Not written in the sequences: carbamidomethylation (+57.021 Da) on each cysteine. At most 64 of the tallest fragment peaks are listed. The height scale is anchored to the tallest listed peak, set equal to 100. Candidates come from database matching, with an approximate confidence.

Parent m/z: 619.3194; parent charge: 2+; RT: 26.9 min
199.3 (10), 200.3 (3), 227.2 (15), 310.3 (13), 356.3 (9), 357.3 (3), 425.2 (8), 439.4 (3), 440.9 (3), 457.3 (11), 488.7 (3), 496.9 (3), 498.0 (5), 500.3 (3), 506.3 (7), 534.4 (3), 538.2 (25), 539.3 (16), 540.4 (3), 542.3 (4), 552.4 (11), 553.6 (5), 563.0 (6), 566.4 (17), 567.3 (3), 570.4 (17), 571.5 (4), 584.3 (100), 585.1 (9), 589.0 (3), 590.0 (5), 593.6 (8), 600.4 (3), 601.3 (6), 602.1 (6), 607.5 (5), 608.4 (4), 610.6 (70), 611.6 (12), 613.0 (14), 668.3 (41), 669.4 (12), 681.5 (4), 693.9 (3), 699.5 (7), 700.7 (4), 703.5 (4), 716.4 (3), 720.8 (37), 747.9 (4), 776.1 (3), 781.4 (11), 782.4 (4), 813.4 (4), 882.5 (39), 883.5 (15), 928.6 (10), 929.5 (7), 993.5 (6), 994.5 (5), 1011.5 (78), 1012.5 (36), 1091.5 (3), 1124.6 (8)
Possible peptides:
1. ILETLENDYK | 99%
Mods: none; Theoretical neutral mass: 1236.6238 Da; Mass error: +0.4 ppm; Share of listed intensity explained: 61%; Bonds covered: 9 of 9; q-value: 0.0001; Precursor neutral mass: 1236.624 Da
Assignments: 310.3 [y2], 425.2 [y3], 539.3 [y4], 668.3 [y5], 781.4 [y6], 882.5 [y7], 1011.5 [y8], 506.3 [y8²⁺], 1124.6 [y9], 227.2 [b2], 356.3 [b3], 457.3 [b4], 570.4 [b5], 699.5 [b6], 813.4 [b7], 928.6 [b8], 1091.5 [b9], 993.5 [y8-H2O], 439.4 [b4-H2O], 552.4 [b5-H2O], 681.5 [b6-H2O], 199.3 [a2], 610.6 [precursor-H2O²⁺], 357.3 [b3 M+1], 540.4 [y4 M+1], 553.6 [b5-H2O M+1], 571.5 [b5 M+1], 669.4 [y5 M+1], 782.4 [y6 M+1], 883.5 [y7 M+1], 929.5 [b8 M+1], 1012.5 [y8 M+1]

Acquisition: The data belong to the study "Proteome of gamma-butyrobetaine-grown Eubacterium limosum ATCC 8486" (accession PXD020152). Material from Eubacterium limosum was analysed. The sample: strain: ATCC 8486; genome: CP019962.1; material: cells; treatment: gamma-butyrobetaine as growth substrate; dose: 50 mM; medium: defined anaerobic low salt medium. Digestion of the proteins employed trypsin. Analysis was carried out on Orbitrap Fusion. Fragment m/z values are accurate only to about 0.5.